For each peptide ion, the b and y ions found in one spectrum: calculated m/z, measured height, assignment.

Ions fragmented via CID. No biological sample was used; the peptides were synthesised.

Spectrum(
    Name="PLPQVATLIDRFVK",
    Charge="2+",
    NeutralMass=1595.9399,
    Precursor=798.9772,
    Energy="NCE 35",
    peak_mz=[436.255, 535.324, 549.351, 602.856, 606.361, 664.378, 676.390, 693.909, 707.409, 725.924, 750.451, 777.462, 820.493, 890.546, 933.577, 991.594, 1048.604, 1062.631, 1161.699, 1204.705, 1351.773, 1386.810, 1450.842],
    y=[10, 20, 110, 20, 30, 50, 70, 1000, 10, 30, 60, 100, 20, 30, 20, 50, 70, 80, 40, 10, 20, 30, 30],
    ion=["b4", "b5", "y4", "b11^2", "b6", "y5", "b12^2", "y12^2", "b7", "b13^2", "y13^2", "y6", "b8", "y7", "b9", "y8", "b10", "y9", "y10", "b11", "b12", "y12", "b13"]
)

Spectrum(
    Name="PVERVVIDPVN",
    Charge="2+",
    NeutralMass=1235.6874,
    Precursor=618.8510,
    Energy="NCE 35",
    peak_mz=[197.128, 232.129, 326.171, 329.182, 397.250, 444.209, 454.764, 456.269, 482.272, 503.290, 552.824, 557.293, 570.325, 581.341, 656.361, 680.409, 755.430, 793.493, 908.520, 911.531, 1005.573, 1040.573, 1104.641],
    y=[80, 30, 30, 470, 30, 550, 100, 10, 60, 260, 500, 140, 120, 80, 40, 280, 20, 990, 1000, 20, 40, 40, 210],
    ion=["b2", "y2", "b3", "y3", "b7^2", "y4", "b8^2", "y8^2", "b4", "b9^2", "b10^2", "y5", "y10^2", "b5", "y6", "b6", "y7", "b7", "b8", "y8", "b9", "y9", "b10"]
)

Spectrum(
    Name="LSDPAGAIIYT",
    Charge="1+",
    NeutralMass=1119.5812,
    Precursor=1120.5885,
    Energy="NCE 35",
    peak_mz=[612.299, 637.356, 725.383, 805.445, 838.467, 920.472, 1001.530],
    y=[180, 10, 660, 160, 940, 30, 1000],
    ion=["b7", "y6", "b8", "y8", "b9", "y9", "b10"]
)

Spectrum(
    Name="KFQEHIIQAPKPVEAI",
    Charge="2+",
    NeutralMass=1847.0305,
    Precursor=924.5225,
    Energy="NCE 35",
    peak_mz=[332.182, 404.229, 528.303, 533.272, 596.827, 656.398, 658.390, 660.875, 670.331, 709.401, 722.912, 753.451, 758.935, 783.415, 786.941, 823.457, 824.488, 858.975, 860.475, 896.499, 952.546, 1024.557, 1065.630, 1095.595, 1178.714, 1192.647, 1315.773, 1320.742, 1444.816, 1572.874],
    y=[10, 20, 350, 60, 20, 80, 30, 30, 150, 30, 10, 510, 230, 540, 40, 400, 490, 590, 310, 470, 80, 520, 500, 1000, 200, 60, 220, 480, 80, 20],
    ion=["y3", "b3", "y5", "b4", "b10^2", "y6", "y12^2", "b11^2", "b5", "b12^2", "y13^2", "y7", "b13^2", "b6", "y14^2", "b14^2", "y8", "b15^2", "y15^2", "b7", "y9", "b8", "y10", "b9", "y11", "b10", "y12", "b11", "y13", "y14"]
)

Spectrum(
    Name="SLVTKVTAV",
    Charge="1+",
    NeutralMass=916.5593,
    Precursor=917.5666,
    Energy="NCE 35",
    peak_mz=[300.192, 401.239, 517.334, 529.334, 618.382, 628.403, 717.451, 729.451, 800.488],
    y=[20, 90, 40, 140, 100, 690, 20, 380, 1000],
    ion=["b3", "b4", "y5", "b5", "y6", "b6", "y7", "b7", "b8"]
)

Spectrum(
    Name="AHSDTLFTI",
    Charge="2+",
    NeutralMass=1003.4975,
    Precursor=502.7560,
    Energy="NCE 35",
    peak_mz=[233.150, 380.218, 437.209, 625.294, 772.362, 873.410],
    y=[553, 184, 1000, 237, 974, 553],
    ion=["y2", "y3", "b8^2", "b6", "b7", "b8"]
)

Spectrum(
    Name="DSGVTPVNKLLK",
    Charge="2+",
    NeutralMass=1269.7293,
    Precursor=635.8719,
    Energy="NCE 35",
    peak_mz=[203.066, 260.088, 359.156, 373.281, 406.274, 456.797, 460.204, 501.376, 506.332, 534.842, 562.819, 578.358, 615.419, 714.487, 770.368, 811.540, 898.463, 912.588, 1011.547, 1068.678, 1124.631],
    y=[10, 130, 120, 30, 70, 200, 170, 20, 40, 260, 10, 550, 40, 40, 10, 1000, 30, 810, 150, 20, 180],
    ion=["b2", "b3", "b4", "y3", "y7^2", "y8^2", "b5", "y4", "y9^2", "y10^2", "b11^2", "y11^2", "y5", "y6", "b8", "y7", "b9", "y8", "b10", "y10", "b11"]
)

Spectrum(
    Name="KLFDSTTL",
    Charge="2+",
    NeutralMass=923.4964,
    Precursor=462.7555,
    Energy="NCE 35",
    peak_mz=[132.102, 233.150, 242.186, 252.644, 334.197, 389.255, 397.208, 421.229, 504.282, 536.256, 591.314, 683.325, 692.361, 793.409, 796.409],
    y=[52, 188, 83, 21, 83, 198, 94, 125, 167, 156, 125, 156, 292, 1000, 21],
    ion=["y1", "y2", "b2", "b4^2", "y3", "b3", "b7^2", "y4", "b4", "y5", "b5", "y6", "b6", "b7", "y7"]
)

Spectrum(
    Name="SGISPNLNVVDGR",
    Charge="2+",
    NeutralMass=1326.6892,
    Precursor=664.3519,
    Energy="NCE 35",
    peak_mz=[232.140, 258.145, 345.177, 347.167, 446.236, 492.267, 535.783, 545.304, 556.273, 592.325, 620.836, 659.347, 772.431, 783.400, 882.468, 886.474, 981.536, 983.527, 1070.559, 1096.563],
    y=[140, 60, 160, 100, 180, 510, 860, 90, 20, 80, 20, 80, 70, 20, 90, 50, 70, 1000, 350, 130],
    ion=["y2", "b3", "b4", "y3", "y4", "y9^2", "y10^2", "y5", "b6", "y11^2", "y12^2", "y6", "y7", "b8", "b9", "y8", "b10", "y9", "y10", "b11"]
)

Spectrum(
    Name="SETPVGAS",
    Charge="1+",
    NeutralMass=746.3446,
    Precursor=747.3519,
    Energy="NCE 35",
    peak_mz=[318.130, 430.230, 514.251, 531.277, 571.272, 642.309],
    y=[10, 850, 150, 280, 150, 1000],
    ion=["b3", "y5", "b5", "y6", "b6", "b7"]
)

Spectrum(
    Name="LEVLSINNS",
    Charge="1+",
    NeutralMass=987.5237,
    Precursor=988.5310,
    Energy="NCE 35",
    peak_mz=[334.136, 342.202, 447.220, 534.252, 542.318, 647.336, 655.403, 746.404, 769.445, 883.488],
    y=[93, 148, 148, 519, 519, 463, 648, 1000, 56, 574],
    ion=["y3", "b3", "y4", "y5", "b5", "y6", "b6", "y7", "b7", "b8"]
)